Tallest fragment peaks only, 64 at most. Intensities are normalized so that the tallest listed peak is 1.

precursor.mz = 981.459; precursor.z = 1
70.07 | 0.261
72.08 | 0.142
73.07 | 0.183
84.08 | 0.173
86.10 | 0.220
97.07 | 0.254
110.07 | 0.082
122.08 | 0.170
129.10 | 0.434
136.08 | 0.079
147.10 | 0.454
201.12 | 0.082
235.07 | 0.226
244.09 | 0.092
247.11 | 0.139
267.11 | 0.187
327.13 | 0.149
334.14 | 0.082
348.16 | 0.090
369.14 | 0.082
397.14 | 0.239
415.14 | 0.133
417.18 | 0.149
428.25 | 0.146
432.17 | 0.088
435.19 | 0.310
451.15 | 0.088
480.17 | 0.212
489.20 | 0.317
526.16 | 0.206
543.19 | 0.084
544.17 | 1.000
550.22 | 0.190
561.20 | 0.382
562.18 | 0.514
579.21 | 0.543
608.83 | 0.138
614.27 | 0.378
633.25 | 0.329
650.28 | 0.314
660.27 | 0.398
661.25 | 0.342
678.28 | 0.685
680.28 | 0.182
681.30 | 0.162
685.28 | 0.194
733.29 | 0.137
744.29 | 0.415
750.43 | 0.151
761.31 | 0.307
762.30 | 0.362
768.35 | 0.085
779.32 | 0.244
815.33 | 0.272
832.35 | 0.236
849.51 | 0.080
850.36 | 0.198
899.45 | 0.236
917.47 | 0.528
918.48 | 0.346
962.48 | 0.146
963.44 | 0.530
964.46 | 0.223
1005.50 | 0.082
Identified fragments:
b2 +QD 244.09
b4 +TS 432.17
b5 +M[+15.9949] 579.21
b6 +V 678.28
b7 +T 779.32
b8 +A 850.36
b4-NH3 415.14
b5-H2O 561.20
b5-NH3 562.18
b6-CH4SO 614.27
b6-H2O 660.27
b6-NH3 661.25
b7-H2O 761.31
b7-NH3 762.30
b8-H2O 832.35
a6 650.28
p-H2O 963.44
int SM[+15.9949]V 334.14
int M[+15.9949]VT 348.16
int TSM[+15.9949]V 435.19
int DTSM[+15.9949] 451.15
imm(V) 72.08
imm(L/I) 86.10
Best candidate: QDTSM[+15.9949]VTAL
Chance of being right: 99%
Mods: oxidation on M5; Monoisotopic mass: 980.4485 Da; Matched intensity: 42%; Bonds covered: 6 of 8; Taxon: Homo sapiens; Observed mass: 980.452 Da

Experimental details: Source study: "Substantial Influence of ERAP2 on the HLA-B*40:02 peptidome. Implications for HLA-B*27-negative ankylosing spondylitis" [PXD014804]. The material is from Homo sapiens. The peptides were measured without protease digestion. Precursors were fragmented using HCD; instrument: Q Exactive.